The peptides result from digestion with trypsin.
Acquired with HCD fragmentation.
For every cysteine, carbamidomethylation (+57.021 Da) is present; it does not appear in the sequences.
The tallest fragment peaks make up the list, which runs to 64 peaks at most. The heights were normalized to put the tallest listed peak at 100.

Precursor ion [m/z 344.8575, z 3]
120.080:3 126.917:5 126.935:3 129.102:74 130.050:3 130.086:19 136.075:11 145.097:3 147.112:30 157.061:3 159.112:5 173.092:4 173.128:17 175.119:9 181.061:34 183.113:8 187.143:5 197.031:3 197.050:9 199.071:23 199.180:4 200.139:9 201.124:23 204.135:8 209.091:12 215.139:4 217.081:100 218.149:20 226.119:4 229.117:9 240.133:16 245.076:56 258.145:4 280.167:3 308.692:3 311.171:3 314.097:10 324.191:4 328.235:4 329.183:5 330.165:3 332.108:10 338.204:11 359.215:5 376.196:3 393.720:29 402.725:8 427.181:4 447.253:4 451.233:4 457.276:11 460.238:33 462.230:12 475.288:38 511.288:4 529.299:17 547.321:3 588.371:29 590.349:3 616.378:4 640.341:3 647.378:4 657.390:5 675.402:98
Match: IDESLEKAK
Match confidence: 99%
Molecular formula: C44H77N11O17
Calculated mass: 1031.5499 Da
Mass error: +0.8 ppm
Intensity explained: 75%
Assigned peaks:
120.080 3 ?
126.917 5 ?
126.935 3 ?
129.102 74 y1-H2O
130.050 3 ?
130.086 19 y1-NH3
136.075 11 ?
145.097 3 ?
147.112 30 y1
157.061 3 ?
159.112 5 ?
173.092 4 ?
173.128 17 ?
175.119 9 ?
181.061 34 ?
183.113 8 ?
187.143 5 ?
197.031 3 ?
197.050 9 ?
199.071 23 int ES-H2O
199.180 4 ?
200.139 9 y2-H2O
201.124 23 a2
204.135 8 ?
209.091 12 ?
215.139 4 ?
217.081 100 int ES
218.149 20 y2
226.119 4 ?
229.117 9 b2
240.133 16 int EK-H2O
245.076 56 int DE
258.145 4 int EK
280.167 3 ?
308.692 3 ?
311.171 3 int EKA-H2O
314.097 10 int DES-H2O
324.191 4 ?
328.235 4 y3-H2O
329.183 5 int EKA
330.165 3 a3
332.108 10 int DES
338.204 11 y6²⁺
359.215 5 ?
376.196 3 ?
393.720 29 y7-H2O²⁺
402.725 8 y7²⁺
427.181 4 b4-H2O
447.253 4 ?
451.233 4 y8-H2O²⁺
457.276 11 y4-H2O
460.238 33 y8²⁺
462.230 12 ?
475.288 38 y4
511.288 4 ?
529.299 17 ?
547.321 3 ?
588.371 29 y5
590.349 3 ?
616.378 4 ?
640.341 3 ?
647.378 4 ?
657.390 5 y6-H2O
675.402 98 y6